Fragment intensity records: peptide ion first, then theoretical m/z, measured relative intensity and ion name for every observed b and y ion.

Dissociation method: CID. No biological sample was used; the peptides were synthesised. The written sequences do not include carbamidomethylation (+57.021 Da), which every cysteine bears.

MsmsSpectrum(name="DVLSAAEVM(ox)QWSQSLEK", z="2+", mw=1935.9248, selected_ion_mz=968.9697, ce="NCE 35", mz_values=[276.155,328.187,389.239,415.219,476.271,486.256,557.293,604.330,626.306,686.336,691.362,726.345,761.864,785.404,805.380,861.922,877.441,932.439,1005.500,1060.498,1152.535,1246.577,1251.604,1333.609,1380.646,1451.683,1461.668,1522.721,1548.700,1609.753,1661.784,1790.827], intensity_values=[0.02,0.03,0.08,0.05,0.48,0.02,0.13,0.27,0.02,0.22,0.81,0.04,0.05,0.36,0.35,0.30,0.44,0.24,0.40,0.26,1.00,0.60,0.49,0.24,0.39,0.30,0.34,0.10,0.10,0.05,0.16,0.19], ion=["y2","b3","y3","b4","y4","b5","b6","y5","y10++","b7","y6","y12++","y13++","b8","y14++","y15++","y7","b9","y8","b10","y9","b11","y10","b12","y11","y12","b13","y13","b14","y14","b15","b16"])

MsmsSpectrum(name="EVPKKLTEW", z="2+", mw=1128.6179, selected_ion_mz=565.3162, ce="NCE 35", mz_values=[205.097,229.118,451.261,454.266,463.271,500.795,548.271,676.366,804.461,901.514,925.535], intensity_values=[0.03,0.03,1.00,0.02,0.02,0.14,0.02,0.04,0.02,0.24,0.02], ion=["y1","b2","y7++","b4","b8++","y8++","y4","y5","y6","y7","b8"])

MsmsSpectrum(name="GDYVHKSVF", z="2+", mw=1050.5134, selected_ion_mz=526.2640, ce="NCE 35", mz_values=[166.086,173.056,265.155,309.174,336.119,352.187,358.708,394.190,435.187,440.240,443.725,480.282,497.753,572.246,617.341,700.341,716.409,787.373,879.472,886.442], intensity_values=[0.11,0.01,0.06,0.07,0.28,0.02,0.08,0.07,0.63,0.88,1.00,0.26,0.08,0.15,0.64,0.19,0.21,0.13,0.03,0.20], ion=["y1","b2","y2","y5++","b3","y3","y6++","b7++","b4","y7++","b8++","y4","y8++","b5","y5","b6","y6","b7","y7","b8"])

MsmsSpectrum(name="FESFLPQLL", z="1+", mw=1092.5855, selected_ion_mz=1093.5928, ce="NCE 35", mz_values=[470.297,583.381,624.303,721.356,730.450,817.482,849.414,962.498], intensity_values=[1.00,0.11,0.07,0.02,0.03,0.05,0.16,0.75], ion=["y4","y5","b5","b6","y6","y7","b7","b8"])

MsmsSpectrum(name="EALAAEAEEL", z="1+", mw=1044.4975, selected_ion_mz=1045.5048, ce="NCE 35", mz_values=[385.208,456.245,585.288,590.267,656.325,661.304,732.341,785.368,845.425,914.410,916.462], intensity_values=[0.02,0.03,0.14,0.05,0.19,0.07,0.05,0.50,0.08,1.00,0.02], ion=["b4","b5","b6","y5","b7","y6","y7","b8","y8","b9","y9"])

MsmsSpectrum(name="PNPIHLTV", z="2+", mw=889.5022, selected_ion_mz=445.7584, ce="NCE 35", mz_values=[212.103,219.134,280.153,309.156,332.218,336.695,340.211,387.219,397.232,422.240,469.277,559.299,582.361,672.383,679.414,773.430,793.457], intensity_values=[0.64,0.20,0.04,0.01,0.06,0.12,0.01,0.97,0.04,0.09,0.09,0.19,0.01,0.28,1.00,0.07,0.05], ion=["b2","y2","b5++","b3","y3","b6++","y6++","b7++","y7++","b4","y4","b5","y5","b6","y6","b7","y7"])

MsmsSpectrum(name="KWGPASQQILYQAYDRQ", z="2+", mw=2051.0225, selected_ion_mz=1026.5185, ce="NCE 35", mz_values=[303.178,315.182,372.203,418.204,540.293,581.268,627.325,652.305,736.388,755.383,756.876,780.363,840.921,869.431,875.433,883.442,943.427,953.484,962.471,996.526,1056.511,1109.610,1169.595,1272.674,1297.654,1400.732,1425.712,1471.769,1512.744,1583.781,1634.833,1680.834,1737.855,1749.859,1923.935], intensity_values=[0.10,0.03,0.02,0.07,0.04,0.20,0.06,0.38,0.01,0.07,0.02,0.38,0.24,0.30,0.02,0.07,0.83,0.49,1.00,0.28,0.80,0.23,0.39,0.21,0.34,0.16,0.21,0.09,0.27,0.06,0.06,0.22,0.43,0.23,0.04], ion=["y2","b2","b3","y3","b5","y4","b6","y5","b13++","b7","y12++","y6","y14++","y15++","b15++","b8","y7","b16++","y16++","b9","y8","b10","y9","b11","y10","b12","y11","b13","y12","y13","b14","y14","y15","b15","y16"])

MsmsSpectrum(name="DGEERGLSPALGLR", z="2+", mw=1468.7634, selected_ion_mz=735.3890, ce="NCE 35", mz_values=[520.322,584.844,587.242,626.398,644.263,649.365,677.875,713.430,757.348,826.515,844.380,883.536,1012.469,1125.553,1295.659], intensity_values=[0.11,0.34,0.03,0.04,0.01,0.02,1.00,0.11,0.01,0.02,0.02,0.08,0.02,0.02,0.03], ion=["y10++","y11++","b5","y6","b6","y12++","y13++","y7","b7","y8","b8","y9","b10","b11","b13"])

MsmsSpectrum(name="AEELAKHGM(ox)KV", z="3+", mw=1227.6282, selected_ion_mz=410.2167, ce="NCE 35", mz_values=[201.087,294.152,330.130,358.200,390.206,393.217,393.718,418.717,443.214,450.238,514.781,556.282,579.303,587.297], intensity_values=[0.27,0.07,0.05,0.02,0.02,0.01,0.10,0.02,0.01,0.23,1.00,0.09,0.23,0.04], ion=["b2","y5++","b3","y6++","b7++","y3","y7++","b8++","b4","y4","y9++","b10++","y10++","y5"])

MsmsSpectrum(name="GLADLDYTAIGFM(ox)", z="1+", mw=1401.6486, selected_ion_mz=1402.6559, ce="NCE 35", mz_values=[483.227,554.264,585.288,655.312,748.351,818.375,849.399,920.436,933.402,1033.520,1046.486,1090.542,1161.513,1232.550,1237.610], intensity_values=[0.06,0.06,0.06,0.09,0.05,0.09,0.13,0.61,0.04,1.00,0.03,0.20,0.02,0.04,0.62], ion=["y4","y5","b6","y6","b7","y7","b8","b9","y8","b10","y9","b11","y10","y11","b12"])

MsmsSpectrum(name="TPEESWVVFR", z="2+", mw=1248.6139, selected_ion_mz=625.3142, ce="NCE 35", mz_values=[199.108,322.187,328.150,397.221,421.256,457.193,461.743,520.324,526.264,544.225,574.790,706.404,730.304,793.436,829.373,922.478,928.441,1051.521,1075.510,1148.573], intensity_values=[0.13,0.32,0.14,0.03,0.55,0.24,0.03,0.61,0.16,0.17,1.00,0.46,0.17,0.83,0.15,0.53,0.15,0.48,0.07,0.03], ion=["b2","y2","b3","y6++","y3","b4","y7++","y4","y8++","b5","y9++","y5","b6","y6","b7","y7","b8","y8","b9","y9"])

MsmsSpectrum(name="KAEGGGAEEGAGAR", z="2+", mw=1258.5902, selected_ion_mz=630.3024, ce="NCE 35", mz_values=[200.139,246.156,303.178,329.182,374.215,386.203,409.194,415.188,431.236,443.225,466.215,500.246,507.728,530.736,543.247,560.279,566.255,571.283,689.321,700.326,760.358,817.380,829.369,874.401,886.390,931.423,957.427,1014.449,1060.465,1085.486,1131.503], intensity_values=[0.05,0.04,0.04,0.11,0.01,0.06,0.02,0.05,0.53,0.07,0.02,0.11,0.02,0.07,0.06,0.46,0.20,0.10,0.25,0.19,0.17,0.33,0.17,0.43,0.05,1.00,0.09,0.01,0.66,0.04,0.75], ion=["b2","y2","y3","b3","y4","b4","y9++","b9++","y5","b5","y11++","b6","b12++","y12++","b13++","y6","y13++","b7","y7","b8","y8","y9","b9","y10","b10","y11","b11","b12","y12","b13","y13"])

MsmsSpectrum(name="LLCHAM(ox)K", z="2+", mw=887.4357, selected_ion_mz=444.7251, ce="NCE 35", mz_values=[147.113,227.175,251.626,294.148,298.155,331.641,365.185,371.672,387.206,388.183,502.244,524.265,595.302,662.275,742.337,775.359], intensity_values=[0.03,0.20,0.01,0.07,0.02,0.35,0.11,0.03,0.17,0.32,0.21,0.05,0.07,1.00,0.15,0.05], ion=["y1","b2","y4++","y2","b5++","y5++","y3","b6++","b3","y6++","y4","b4","b5","y5","b6","y6"])